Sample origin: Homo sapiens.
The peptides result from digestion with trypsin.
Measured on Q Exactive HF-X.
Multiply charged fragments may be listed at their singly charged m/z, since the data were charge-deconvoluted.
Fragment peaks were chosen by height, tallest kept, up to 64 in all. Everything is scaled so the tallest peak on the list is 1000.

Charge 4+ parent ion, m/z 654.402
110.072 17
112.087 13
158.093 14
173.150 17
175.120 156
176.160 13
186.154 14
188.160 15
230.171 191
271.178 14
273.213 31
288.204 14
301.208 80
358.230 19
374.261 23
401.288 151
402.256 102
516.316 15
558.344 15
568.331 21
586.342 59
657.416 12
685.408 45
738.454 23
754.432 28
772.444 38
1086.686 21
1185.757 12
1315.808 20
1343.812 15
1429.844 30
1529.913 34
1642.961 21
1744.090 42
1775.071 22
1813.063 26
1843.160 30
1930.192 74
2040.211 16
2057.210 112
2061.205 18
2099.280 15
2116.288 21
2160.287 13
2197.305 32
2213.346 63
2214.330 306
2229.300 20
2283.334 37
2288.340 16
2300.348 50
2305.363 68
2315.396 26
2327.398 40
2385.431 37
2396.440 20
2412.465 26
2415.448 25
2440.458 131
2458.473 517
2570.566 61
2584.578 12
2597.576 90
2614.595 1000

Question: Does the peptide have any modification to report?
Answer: Affirmative: a TMT 6/10/11-plex tag on the N-terminus, a TMT 6/10/11-plex tag on K9 and a TMT 6/10/11-plex tag on K14.

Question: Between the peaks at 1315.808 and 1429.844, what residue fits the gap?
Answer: That is a gap of 114.036, so it matches asparagine (N) (residue mass 114.043).

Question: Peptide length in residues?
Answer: The peptide has 18 residues.

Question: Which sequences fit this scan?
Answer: [TMT6plex]-ATPSVSVSK[TMT6plex]NVNVK[TMT6plex]DILR
Conf.: high, 99%
Other candidates: none found

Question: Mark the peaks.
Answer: 2614.60 (p), 2214.33 (b(15)), 230.17 (whole tag), 175.12 (y(1)), 401.29 (y(3)), 402.26 (b(2)), 301.21 (b(1)), 1930.19 (y(13)), 2213.35 (y(16)), 586.34 (b(4)), 685.41 (b(5)), 1744.09 (y(11)), 2327.40 (b(16)), 772.44 (b(6)), 2197.31 (b(15)-NH3), 273.21 (a(1)), 1429.84 (b(10)), 1843.16 (y(12)), 754.43 (b(6)-H2O), 738.45 (y(16)+++), 374.26 (a(2)), 1642.96 (b(12)), 1086.69 (y(7)), 568.33 (b(4)-H2O), 2116.29 (y(15)), 1315.81 (b(9)), 2099.28 (b(14)), 516.32 (y(4)), 558.34 (a(4)), 158.09 (y(1)-NH3), 271.18 (y(2)-NH3), 288.20 (y(2)), 112.09 (imm. R-NH3), 1185.76 (y(8)), 657.42 (a(5))

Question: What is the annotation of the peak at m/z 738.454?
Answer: That peak, m/z 738.454, is y(16)+++: the last 16 residues (PSVSVSKNVNVKDILR), charge 3+.

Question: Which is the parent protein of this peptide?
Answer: Lipopolysaccharide-responsive and beige-like anchor protein (LRBA, P50851), residues 1666 to 1683.

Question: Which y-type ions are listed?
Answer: y1, y2, y3, y4, y7, y8, y11, y12, y13, y15 and y16.